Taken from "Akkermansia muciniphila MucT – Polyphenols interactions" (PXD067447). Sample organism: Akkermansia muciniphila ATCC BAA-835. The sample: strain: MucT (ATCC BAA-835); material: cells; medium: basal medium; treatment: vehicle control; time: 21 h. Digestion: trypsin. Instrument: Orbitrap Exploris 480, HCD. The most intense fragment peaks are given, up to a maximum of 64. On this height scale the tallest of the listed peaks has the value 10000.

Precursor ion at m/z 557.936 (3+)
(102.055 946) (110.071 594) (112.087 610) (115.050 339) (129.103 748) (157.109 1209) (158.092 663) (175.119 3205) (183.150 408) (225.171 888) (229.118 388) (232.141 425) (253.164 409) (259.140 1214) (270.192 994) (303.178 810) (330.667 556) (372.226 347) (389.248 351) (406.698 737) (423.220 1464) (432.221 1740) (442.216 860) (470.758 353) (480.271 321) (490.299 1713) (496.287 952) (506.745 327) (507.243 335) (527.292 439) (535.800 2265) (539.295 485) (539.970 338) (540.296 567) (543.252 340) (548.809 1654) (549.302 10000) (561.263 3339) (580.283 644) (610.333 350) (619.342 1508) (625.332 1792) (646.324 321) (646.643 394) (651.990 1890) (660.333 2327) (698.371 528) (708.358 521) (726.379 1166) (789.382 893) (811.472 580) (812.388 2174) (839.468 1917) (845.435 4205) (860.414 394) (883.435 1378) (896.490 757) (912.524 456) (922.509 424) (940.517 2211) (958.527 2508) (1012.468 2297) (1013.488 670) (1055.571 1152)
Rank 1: IGRPDASDAEVEEAGR
Conf.: 98%
Formula: C67H110N22O28
Explained intensity: 34%
Cleavages seen: 10 of 15
Protein match: ABC transporter related (Amuc_0157, B2ULV7)
Residues: 465-480
Order not fixed by the main ion series: I1-D5, S7-D8
What each peak is:
561.263 → y5
175.119 → y1
660.333 → y6
1012.468 → b10
812.388 → b8
432.221 → y4
883.435 → b9
157.109 → y1-H2O
102.055 → imm E
789.382 → y7
442.216 → b9(2+)
303.178 → y3
406.698 → b8(2+)
158.092 → y1-NH3
112.087 → imm R-NH3
330.667 → y6(2+)
539.295 → b5
232.141 → y2
860.414 → y8
610.333 → b6
543.252 → y5-H2O
507.243 → b10(2+) 13C
506.745 → b10(2+)
Further peaks fit a co-eluting peptide: RLPEETLTR (2+), giving b2 270.192, y4 490.299, b4 496.287, y5 619.342, b5 625.332, b6 726.379, b7 839.468, y7 845.435, b8 940.517, y8 958.527